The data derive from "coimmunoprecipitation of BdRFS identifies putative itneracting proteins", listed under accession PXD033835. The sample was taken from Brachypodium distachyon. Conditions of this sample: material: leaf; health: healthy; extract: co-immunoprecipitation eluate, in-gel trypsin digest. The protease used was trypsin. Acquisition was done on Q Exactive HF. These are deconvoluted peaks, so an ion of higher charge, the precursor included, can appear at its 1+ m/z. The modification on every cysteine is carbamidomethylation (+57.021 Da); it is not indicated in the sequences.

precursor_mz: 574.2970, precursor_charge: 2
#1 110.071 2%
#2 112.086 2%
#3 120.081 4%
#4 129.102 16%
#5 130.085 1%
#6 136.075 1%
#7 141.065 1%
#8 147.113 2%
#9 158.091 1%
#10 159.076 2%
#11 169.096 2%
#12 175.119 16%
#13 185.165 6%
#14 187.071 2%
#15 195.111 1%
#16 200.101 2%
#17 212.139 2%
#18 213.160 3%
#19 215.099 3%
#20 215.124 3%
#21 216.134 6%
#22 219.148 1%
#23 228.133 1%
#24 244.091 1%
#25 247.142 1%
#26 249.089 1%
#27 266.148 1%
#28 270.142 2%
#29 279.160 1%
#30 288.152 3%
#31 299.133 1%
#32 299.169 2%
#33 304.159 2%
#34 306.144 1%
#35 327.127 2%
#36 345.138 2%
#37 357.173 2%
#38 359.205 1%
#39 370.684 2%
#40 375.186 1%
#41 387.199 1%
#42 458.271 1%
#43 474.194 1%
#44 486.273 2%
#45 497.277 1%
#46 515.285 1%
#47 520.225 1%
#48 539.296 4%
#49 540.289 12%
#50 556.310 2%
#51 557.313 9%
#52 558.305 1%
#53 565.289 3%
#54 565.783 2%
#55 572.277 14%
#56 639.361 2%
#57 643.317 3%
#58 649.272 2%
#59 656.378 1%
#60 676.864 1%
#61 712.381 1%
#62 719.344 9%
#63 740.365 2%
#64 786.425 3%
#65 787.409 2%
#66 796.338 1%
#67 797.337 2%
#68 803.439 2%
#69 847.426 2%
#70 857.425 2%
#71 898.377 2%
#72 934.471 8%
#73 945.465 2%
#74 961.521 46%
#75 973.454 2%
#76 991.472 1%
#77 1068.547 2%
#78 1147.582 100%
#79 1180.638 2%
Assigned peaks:
* 112.086 = immonium R-NH3
* 120.081 = immonium F
* 158.091 = y1-NH3
* 159.076 = a2
* 175.119 = y1
* 187.071 = b2
* 244.091 = b3
* 304.159 = y2
* 306.144 = int GTF
* 327.127 = b4-H2O
* 345.138 = b4
* 474.194 = b5-H2O
* 539.296 = y4-H2O
* 540.289 = y4-NH3
* 557.313 = y4
* 565.289 = precursor-H2O++
* 565.783 = precursor-NH3++
* 639.361 = y5-NH3
* 656.378 = y5
* 786.425 = y6-NH3
* 803.439 = y6
* 961.521 = y8
* 973.454 = b9
* 1147.582 = precursor
Proposed peptide: ADGTFVPRER
Assignment confidence: firm
Elemental formula: C49H78N16O16 | Monoisotopic mass: 1146.5782 Da | Precursor mass error: +1.1 ppm | Intensity explained: 61% | Bond coverage: 7 of 9 | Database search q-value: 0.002 | Protein's organism: Brachypodium distachyon | Precursor neutral mass: 1146.579 Da | Order not fixed by the main ion series: A1-D2, P7-R8